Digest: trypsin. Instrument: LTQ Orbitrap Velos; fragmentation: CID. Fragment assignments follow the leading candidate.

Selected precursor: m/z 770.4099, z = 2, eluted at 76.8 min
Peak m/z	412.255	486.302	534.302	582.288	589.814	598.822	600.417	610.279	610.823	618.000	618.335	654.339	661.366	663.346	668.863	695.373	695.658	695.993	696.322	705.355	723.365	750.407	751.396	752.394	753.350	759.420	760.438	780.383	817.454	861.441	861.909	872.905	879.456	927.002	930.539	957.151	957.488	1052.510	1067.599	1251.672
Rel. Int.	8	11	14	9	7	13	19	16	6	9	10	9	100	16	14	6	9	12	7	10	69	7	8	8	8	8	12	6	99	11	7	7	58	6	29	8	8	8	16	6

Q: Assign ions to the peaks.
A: y5 at 661.366, y6 at 760.438, y7 at 817.454, y8 at 930.539, y9 at 1067.599, y9(2+) at 534.302, y10(2+) at 598.822, y11(2+) at 663.346, b5 at 610.279, b6 at 723.365, b7 at 780.383, b8 at 879.456, y10-H2O(2+) at 589.814, y11-H2O(2+) at 654.339, b6-H2O at 705.355, b8-H2O at 861.441, a5 at 582.288, a6 at 695.373, a7 at 752.394

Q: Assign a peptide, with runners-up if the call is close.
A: TLEQ[Deamidated]HLGVPLFER, probability 99%

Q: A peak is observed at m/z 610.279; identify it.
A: The peak at m/z 610.279 is assigned to b5, which represents the first 5 residues (TLEQH), charge 1+.

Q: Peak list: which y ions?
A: y5, y6, y7, y8, y9, y10 and y11.